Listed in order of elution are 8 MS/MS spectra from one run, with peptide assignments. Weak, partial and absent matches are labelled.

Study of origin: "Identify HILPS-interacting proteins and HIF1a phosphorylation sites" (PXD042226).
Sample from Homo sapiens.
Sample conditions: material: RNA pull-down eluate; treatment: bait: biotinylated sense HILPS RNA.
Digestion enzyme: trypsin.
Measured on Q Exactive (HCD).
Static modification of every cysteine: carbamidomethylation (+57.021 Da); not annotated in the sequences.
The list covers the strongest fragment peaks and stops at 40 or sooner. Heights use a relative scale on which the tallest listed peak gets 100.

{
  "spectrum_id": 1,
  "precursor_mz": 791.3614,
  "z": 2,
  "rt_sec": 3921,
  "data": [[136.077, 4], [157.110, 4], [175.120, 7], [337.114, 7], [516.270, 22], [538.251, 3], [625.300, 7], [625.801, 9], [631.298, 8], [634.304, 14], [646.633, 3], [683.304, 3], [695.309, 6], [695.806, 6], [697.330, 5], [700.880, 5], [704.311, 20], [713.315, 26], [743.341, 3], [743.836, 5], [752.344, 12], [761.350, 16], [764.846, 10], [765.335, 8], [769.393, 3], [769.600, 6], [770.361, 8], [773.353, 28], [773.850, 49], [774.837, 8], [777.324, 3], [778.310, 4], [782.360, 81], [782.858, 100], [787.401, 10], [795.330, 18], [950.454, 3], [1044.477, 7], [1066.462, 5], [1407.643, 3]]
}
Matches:
1) QADVFPDRDHFGR plus a sodium ion in place of a proton (+21.982 Da), site not determined [weak]
Matched peaks:
  782.858 parent-NH3 2+
  782.360 parent-H2O 2+
  516.270 y4
  704.311 b12 2+
  795.330 b7
  787.401 y6
  631.298 y5
  175.120 y1
  337.114 b3
  695.806 b12-H2O 2+ 13C
  695.309 b12-H2O 2+
  1066.462 b9
  157.110 y1-H2O
  778.310 b7-NH3
  777.324 b7-H2O
  769.393 y6-H2O
  683.304 y11-NH3 2+

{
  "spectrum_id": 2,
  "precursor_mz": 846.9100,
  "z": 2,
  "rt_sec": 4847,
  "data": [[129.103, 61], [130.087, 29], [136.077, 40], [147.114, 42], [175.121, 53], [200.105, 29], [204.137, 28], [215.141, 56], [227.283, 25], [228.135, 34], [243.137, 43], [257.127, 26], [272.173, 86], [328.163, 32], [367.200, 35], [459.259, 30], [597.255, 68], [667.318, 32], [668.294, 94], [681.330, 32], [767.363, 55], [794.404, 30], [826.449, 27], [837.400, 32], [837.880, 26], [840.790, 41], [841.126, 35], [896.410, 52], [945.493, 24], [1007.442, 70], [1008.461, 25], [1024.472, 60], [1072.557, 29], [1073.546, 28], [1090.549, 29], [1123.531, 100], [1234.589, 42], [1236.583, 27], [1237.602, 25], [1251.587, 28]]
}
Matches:
1) ELAQQVQQ(deam)VADDYGK [very strong]
Calculated monoisotopic mass: 1691.8002 Da
Cleavages seen: 11 of 14
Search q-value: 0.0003
Protein's organism: Homo sapiens
Residues whose order the peaks leave open: E1-L2, A3-Q4
Matched peaks:
  1123.531 y10
  668.294 y6
  1007.442 y9-NH3
  597.255 y5
  129.103 y1-H2O
  1024.472 y9
  215.141 a2
  767.363 y7
  896.410 y8
  243.137 b2
  147.114 y1
  1234.589 y11-NH3
  136.077 Imm-Y
  367.200 y3
  228.135 internal-QV
  681.330 y12-H2O 2+
  328.163 internal-AQQ
  130.087 y1-NH3
  200.105 internal-AQ
  204.137 y2
  1251.587 y11
  257.127 internal-QQ

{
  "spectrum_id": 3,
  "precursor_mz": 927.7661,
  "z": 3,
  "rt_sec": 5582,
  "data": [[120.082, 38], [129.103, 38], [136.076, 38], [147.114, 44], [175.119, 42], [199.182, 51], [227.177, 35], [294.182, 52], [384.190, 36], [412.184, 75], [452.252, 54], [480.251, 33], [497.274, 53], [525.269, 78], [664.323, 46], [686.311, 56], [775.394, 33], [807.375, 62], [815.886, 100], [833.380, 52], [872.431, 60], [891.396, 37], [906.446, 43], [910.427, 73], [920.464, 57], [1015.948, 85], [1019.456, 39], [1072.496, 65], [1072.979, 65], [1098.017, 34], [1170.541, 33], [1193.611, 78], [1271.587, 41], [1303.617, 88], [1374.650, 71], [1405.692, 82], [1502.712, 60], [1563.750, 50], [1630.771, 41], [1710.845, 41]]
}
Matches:
1) LSD(-h2o)GGLLLSYDGSSYTTYMKEEVDR [very weak]
2) LS(-h2o)DGGLLLSYDGSSYTTYMKEEVDR [very weak]
The peaks do not settle the modification site.
Matched peaks (first sequence):
  1015.948 y17 2+
  525.269 b6
  412.184 b5
  1072.496 y18 2+
  497.274 a6
  833.380 y14 2+
  906.446 y7
  175.119 y1
  1271.587 y10
  136.076 Imm-Y
  384.190 a5
  1170.541 y9
  775.394 y6

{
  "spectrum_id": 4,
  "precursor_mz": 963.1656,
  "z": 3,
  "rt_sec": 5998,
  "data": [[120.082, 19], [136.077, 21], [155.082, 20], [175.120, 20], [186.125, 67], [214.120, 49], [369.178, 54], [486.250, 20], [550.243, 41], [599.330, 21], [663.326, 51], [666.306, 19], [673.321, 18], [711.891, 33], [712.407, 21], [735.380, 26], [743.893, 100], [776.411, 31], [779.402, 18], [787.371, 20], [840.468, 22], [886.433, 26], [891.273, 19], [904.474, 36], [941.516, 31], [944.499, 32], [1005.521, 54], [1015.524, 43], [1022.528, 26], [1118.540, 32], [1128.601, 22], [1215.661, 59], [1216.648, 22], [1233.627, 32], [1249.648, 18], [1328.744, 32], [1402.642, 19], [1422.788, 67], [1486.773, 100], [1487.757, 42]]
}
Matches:
1) KLPEEHARFYSAEISLALNYLHER at M+1 [strong]
Calculated monoisotopic mass: 2885.4824 Da
Cleavages seen: 6 of 23
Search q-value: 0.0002
Protein's organism: Homo sapiens
Residues whose order the peaks leave open: K1-E13, L18-E23
Matched peaks:
  1215.661 y10
  1015.524 y8
  1328.744 y11
  944.499 y7
  1128.601 y9
  136.077 Imm-Y
  599.330 y10-H2O 2+
  175.120 y1
  120.082 Imm-F

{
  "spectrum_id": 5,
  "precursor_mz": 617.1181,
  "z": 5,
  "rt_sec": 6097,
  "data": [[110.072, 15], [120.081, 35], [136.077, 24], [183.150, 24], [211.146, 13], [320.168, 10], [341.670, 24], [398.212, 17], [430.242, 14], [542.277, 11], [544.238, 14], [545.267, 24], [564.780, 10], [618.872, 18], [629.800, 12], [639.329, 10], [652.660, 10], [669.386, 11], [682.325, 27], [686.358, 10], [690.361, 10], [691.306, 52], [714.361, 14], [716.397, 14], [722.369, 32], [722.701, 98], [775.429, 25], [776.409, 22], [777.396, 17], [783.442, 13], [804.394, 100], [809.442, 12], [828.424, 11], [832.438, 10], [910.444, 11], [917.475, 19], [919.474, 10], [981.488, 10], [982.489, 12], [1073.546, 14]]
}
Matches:
1) EREEFLIPIYHQ(deam)VAVQFADLHDTPGR [weak]
2) EREEFLIPIYHQVAVQ(deam)FADLHDTPGR [very weak]
3) EREEFLIPIYHQVAVQFADLHDTPGR at M+1 [very weak]
Protein's organism: Homo sapiens
Matched peaks (first sequence):
  804.394 b6
  691.306 b5
  120.081 Imm-F
  722.369 y19 3+
  682.325 y6
  545.267 y5
  341.670 y6 2+
  183.150 internal-IP-CO
  136.077 Imm-Y
  917.475 b7
  398.212 y7 2+
  777.396 y7-H2O
  110.072 Imm-H
  430.242 y4
  714.361 b11 2+
  544.238 b4
  211.146 internal-IP
  982.489 y9 13C
  910.444 y8
  828.424 b13 2+
  981.488 y9
  564.780 y10 2+

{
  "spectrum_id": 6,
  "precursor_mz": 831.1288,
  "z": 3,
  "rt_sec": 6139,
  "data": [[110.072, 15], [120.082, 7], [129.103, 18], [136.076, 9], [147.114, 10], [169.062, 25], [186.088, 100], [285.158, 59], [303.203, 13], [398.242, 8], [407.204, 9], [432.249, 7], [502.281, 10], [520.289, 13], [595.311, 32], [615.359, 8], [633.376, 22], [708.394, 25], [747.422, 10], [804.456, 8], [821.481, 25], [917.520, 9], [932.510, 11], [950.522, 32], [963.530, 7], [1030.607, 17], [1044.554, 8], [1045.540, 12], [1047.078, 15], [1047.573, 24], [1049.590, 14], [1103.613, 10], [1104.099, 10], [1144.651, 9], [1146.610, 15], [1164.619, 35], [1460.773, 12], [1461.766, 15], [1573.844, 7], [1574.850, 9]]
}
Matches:
1) GQVLPAHTLLN(-nh3)TVDVELIYEGVK [weak]
Matched peaks:
  186.088 b2
  285.158 b3
  1164.619 y10
  595.311 y5
  950.522 y8
  708.394 y6
  169.062 b2-NH3
  821.481 y7
  1047.573 y19 2+
  633.376 internal-PAHTLL
  129.103 y1-H2O
  1030.607 b10
  110.072 Imm-H
  1146.610 y10-H2O
  1461.766 y13
  1049.590 y9
  520.289 internal-PAHTL
  303.203 y3
  932.510 y8-H2O
  1104.099 y20 2+
  147.114 y1
  1144.651 y21-H2O 2+
  917.520 b9
  407.204 internal-PAHT
  1574.850 y14
  136.076 Imm-Y
  398.242 b4
  804.456 y7-NH3
  963.530 y17 2+
  432.249 y4

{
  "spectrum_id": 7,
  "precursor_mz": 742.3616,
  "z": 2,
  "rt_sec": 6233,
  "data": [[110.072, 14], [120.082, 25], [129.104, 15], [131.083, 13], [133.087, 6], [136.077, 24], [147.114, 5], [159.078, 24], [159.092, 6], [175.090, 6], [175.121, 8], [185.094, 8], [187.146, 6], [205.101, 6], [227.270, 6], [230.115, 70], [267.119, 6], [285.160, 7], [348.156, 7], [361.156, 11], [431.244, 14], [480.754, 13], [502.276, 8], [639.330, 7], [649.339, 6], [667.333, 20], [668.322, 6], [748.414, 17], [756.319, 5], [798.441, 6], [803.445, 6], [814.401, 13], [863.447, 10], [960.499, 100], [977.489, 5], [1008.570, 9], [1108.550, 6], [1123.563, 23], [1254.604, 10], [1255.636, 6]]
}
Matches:
1) SAAMYPDVFAHFK [very strong]
Calculated monoisotopic mass: 1482.6966 Da
Cleavages seen: 9 of 12
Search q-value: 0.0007
Protein's organism: Homo sapiens
Residues whose order the peaks leave open: S1-A2, V8-F9, H11-F12
Matched peaks:
  960.499 y8
  230.115 b3
  120.082 Imm-F
  136.077 Imm-Y
  159.078 b2
  1123.563 y9
  748.414 y6
  129.104 y1-H2O
  431.244 y3
  110.072 Imm-H
  131.083 a2
  480.754 y8 2+
  361.156 b4
  863.447 y7
  1254.604 y10
  502.276 y4
  147.114 y1

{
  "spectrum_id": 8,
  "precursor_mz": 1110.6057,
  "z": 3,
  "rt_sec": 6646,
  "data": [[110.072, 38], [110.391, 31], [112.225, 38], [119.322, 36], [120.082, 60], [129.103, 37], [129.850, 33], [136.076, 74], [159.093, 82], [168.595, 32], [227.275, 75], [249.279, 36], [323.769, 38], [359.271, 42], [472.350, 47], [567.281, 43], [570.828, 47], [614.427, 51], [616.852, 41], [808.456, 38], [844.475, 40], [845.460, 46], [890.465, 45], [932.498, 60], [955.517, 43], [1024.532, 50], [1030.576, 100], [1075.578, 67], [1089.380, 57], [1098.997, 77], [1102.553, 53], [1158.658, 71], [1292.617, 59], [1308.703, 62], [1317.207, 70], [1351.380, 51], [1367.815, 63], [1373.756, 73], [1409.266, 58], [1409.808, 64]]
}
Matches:
1) VADNLAIQ(deam)LAAVTEDKYEILQSVDDAAIVIK [moderate]
Matched peaks:
  1030.576 y10
  136.076 Imm-Y
  1373.756 y25 2+
  1158.658 y11
  1317.207 y24 2+
  1075.578 y19 2+
  1308.703 y24-NH3 2+
  1409.266 y26 2+
  614.427 y6
  570.828 y11-H2O 2+
  472.350 y4
  567.281 b6-NH3
  359.271 y3
  844.475 y8
  129.103 y1-H2O